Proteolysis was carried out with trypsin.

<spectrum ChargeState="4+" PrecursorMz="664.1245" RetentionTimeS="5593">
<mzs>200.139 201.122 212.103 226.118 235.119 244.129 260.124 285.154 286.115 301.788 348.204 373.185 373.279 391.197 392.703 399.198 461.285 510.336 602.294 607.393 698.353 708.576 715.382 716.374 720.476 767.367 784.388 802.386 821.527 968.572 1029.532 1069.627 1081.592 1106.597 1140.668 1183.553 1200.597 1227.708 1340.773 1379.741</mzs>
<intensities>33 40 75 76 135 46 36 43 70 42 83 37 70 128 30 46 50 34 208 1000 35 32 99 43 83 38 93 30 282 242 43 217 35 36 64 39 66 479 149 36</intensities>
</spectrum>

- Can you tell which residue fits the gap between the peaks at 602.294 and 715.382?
  gap=113.088; residue=leucine or isoleucine (L/I); residue mass=113.084

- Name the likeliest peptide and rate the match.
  {"DKFPNLSLNGNIISATFTIPHLLK": 0.99}

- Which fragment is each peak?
  201.12 LS internal, 212.10 PN internal, 226.12 b(2)-H2O, 235.12 PH internal, 244.13 b(2), 260.12 SAT internal, 285.15 LNG internal, 286.12 NGN internal, 348.20 IPH internal, 373.19 b(3)-H2O, 373.28 y(3), 391.20 b(3), 392.70 b(7)-H2O 2+, 399.20 LNGN internal, 461.29 IPHL internal, 510.34 y(4), 602.29 b(5), 607.39 y(5), 698.35 b(6)-NH3, 715.38 b(6), 720.48 y(6), 784.39 b(7)-H2O, 821.53 y(7), 1029.53 b(9), 1069.63 y(9), 1140.67 y(10), 1183.55 b(11)-NH3, 1200.60 b(11), 1227.71 y(11), 1340.77 y(12)

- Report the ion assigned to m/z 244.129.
  The ion observed at m/z 244.129 is b(2). It represents the first 2 residues (DK), charge 1+.

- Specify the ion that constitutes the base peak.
  m/z 607.393 = y(5); the last 5 residues (PHLLK), charge 1+.